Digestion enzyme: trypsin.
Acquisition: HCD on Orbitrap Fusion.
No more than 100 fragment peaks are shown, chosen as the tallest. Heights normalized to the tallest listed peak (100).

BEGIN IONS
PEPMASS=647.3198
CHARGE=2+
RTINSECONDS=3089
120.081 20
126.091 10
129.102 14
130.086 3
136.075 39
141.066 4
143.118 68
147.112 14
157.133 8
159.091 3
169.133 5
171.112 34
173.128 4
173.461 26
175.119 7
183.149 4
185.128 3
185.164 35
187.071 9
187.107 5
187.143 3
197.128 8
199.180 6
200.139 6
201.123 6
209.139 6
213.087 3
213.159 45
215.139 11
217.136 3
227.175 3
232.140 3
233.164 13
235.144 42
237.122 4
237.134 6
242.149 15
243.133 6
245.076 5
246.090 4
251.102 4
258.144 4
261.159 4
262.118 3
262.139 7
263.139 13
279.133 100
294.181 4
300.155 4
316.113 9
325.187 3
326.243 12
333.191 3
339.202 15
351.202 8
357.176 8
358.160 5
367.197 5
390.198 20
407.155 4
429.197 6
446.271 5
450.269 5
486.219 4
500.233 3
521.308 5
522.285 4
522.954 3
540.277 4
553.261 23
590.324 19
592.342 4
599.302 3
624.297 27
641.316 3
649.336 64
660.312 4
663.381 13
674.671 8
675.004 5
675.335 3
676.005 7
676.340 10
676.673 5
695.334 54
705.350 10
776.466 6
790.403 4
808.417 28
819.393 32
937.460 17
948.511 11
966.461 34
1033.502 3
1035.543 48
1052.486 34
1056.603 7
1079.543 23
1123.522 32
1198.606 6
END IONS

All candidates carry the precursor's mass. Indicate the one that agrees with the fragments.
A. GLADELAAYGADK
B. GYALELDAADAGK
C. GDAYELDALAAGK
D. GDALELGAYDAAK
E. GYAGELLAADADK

Pick A, GLADELAAYGADK. Matches among the b and y ions: 15 for A, 2 for B, 2 for C, 7 for D and 2 for E.

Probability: 0.99
Fragment annotation: 129.102 y1-H2O, 130.086 y1-NH3, 136.075 immonium Y, 143.118 a2, 147.112 y1, 171.112 b2, 242.149 b3, 262.139 y2, 300.155 internal LAD, 316.113 internal ADE, 357.176 b4, 358.160 internal DEL, 390.198 y4, 407.155 internal YGAD, 429.197 internal LADE, 486.219 b5, 553.261 y5, 599.302 b6, 624.297 y6, 695.334 y7, 790.403 y8-H2O, 808.417 y8, 937.460 y9, 1052.486 y10, 1123.522 y11